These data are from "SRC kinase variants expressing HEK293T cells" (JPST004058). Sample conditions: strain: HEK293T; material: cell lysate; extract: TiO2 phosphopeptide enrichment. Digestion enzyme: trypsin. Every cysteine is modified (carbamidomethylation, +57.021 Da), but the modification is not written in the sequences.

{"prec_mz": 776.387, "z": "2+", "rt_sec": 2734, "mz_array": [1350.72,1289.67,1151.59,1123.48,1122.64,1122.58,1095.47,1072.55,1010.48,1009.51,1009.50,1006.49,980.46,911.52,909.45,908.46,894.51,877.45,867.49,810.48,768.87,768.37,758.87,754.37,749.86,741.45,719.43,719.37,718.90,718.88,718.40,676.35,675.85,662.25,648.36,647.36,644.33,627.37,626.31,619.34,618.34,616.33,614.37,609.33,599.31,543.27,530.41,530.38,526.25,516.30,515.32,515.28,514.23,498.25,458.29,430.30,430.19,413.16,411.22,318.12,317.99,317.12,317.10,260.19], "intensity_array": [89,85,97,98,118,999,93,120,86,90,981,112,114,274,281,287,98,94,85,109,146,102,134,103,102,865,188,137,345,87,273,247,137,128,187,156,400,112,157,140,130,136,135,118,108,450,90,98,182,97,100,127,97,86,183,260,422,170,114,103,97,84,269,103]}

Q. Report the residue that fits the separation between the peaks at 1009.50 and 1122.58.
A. The gap comes to 113.08. The residue that fits is leucine or isoleucine (L/I), residue mass 113.08.

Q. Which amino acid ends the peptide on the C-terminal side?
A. That is lysine (K).

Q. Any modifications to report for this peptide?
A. Yes. Reportable: phosphorylation on S7.

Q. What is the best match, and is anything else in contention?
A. NSDLLTS[Phospho]PDVGLLK (very strong)

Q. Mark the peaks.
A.
260.19	y2
430.19	b4
430.30	y4
526.25	b5-17
543.27	b5
609.33	y11-18^2+
616.33	a6
618.34	y11^2+
626.31	b6-18
627.37	y6-17
644.33	b6
675.85	y12^2+
719.37	y13^2+
741.45	y7
810.48	y8-98
911.52	y9-98
1009.50	y9
1122.58	y10

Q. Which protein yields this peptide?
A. Transcription factor Jun (JUN, P05412), residues 57 to 70.

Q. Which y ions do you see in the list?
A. y2, y4, y7, y9, y10, y11, y12 and y13.

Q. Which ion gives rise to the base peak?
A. The peak at m/z 1122.58 is y10: the last 10 residues (LTSPDVGLLK), charge 1+.